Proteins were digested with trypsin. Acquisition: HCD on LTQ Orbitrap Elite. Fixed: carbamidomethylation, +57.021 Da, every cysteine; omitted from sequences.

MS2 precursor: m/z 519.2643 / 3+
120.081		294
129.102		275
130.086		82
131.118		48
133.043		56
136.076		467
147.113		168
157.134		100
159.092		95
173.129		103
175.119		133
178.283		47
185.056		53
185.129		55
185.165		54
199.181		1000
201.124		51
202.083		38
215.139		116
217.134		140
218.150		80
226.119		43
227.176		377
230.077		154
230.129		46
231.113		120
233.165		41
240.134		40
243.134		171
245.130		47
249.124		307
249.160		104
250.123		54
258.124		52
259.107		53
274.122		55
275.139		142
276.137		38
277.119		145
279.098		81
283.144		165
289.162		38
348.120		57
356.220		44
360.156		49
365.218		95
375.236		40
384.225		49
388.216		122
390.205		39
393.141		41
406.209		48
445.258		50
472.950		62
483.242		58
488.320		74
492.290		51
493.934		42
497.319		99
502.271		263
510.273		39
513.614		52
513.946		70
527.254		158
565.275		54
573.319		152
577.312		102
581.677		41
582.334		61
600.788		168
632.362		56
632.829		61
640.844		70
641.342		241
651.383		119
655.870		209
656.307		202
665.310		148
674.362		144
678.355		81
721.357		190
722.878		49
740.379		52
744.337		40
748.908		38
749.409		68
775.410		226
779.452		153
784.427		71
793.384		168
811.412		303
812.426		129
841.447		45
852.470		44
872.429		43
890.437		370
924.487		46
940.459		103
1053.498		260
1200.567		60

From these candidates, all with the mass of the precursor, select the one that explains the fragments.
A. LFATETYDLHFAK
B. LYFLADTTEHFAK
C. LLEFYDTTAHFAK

C, LLEFYDTTAHFAK. The matched b and y ions number 4 for A, 4 for B and 14 for C.

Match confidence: 0.99
Ions assigned: 147.113 -> y1, 218.150 -> y2, 365.218 -> y3, 573.319 -> y5, 674.362 -> y6, 775.410 -> y7, 890.437 -> y8, 1053.498 -> y9, 527.254 -> y9++, 1200.567 -> y10, 600.788 -> y10++, 665.310 -> y11++, 227.176 -> b2, 356.220 -> b3, 129.102 -> y1-H2O, 130.086 -> y1-NH3, 201.124 -> y2-NH3, 872.429 -> y8-H2O, 656.307 -> y11-H2O++, 199.181 -> a2, 215.139 -> LE-CO internal, 243.134 -> LE internal, 249.124 -> EF-CO internal, 259.107 -> EF-H2O internal, 277.119 -> EF internal, 279.098 -> YD internal, 390.205 -> LEF internal, 120.081 -> imm. F, 136.076 -> imm. Y